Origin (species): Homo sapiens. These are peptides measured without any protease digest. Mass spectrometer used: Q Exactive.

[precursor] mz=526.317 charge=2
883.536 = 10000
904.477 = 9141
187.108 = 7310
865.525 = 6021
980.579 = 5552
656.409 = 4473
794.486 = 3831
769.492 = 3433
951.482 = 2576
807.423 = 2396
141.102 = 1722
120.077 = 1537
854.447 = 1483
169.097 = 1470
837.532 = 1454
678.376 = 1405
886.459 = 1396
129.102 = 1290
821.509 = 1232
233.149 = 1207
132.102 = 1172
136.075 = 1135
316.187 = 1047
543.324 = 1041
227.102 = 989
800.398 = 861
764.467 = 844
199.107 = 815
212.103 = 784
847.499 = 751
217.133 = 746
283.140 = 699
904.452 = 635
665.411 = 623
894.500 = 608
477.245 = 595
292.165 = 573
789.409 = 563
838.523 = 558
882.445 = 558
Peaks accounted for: 187.108 is y2, 543.324 is y5, 656.409 is y6, 769.492 is y7, 883.536 is y8, 980.579 is y9, 169.097 is b2, 283.140 is b3, 665.411 is b6, 865.525 is b8, 141.102 is a2, 837.532 is a8, 199.107 is int(TP), 212.103 is int(PN)
Interpretation: APNLIRVTPA (0.99)
Modified residues: none
Formula: C47H82N14O13
Theoretical neutral mass: 1050.6186 Da
Share of listed intensity explained: 54%
Cleavages seen: 7 of 9
Protein: Solute carrier family 25 member 32 (SLC25A32, Q9H2D1)
Residues: 283-292
Observed mass: 1050.619 Da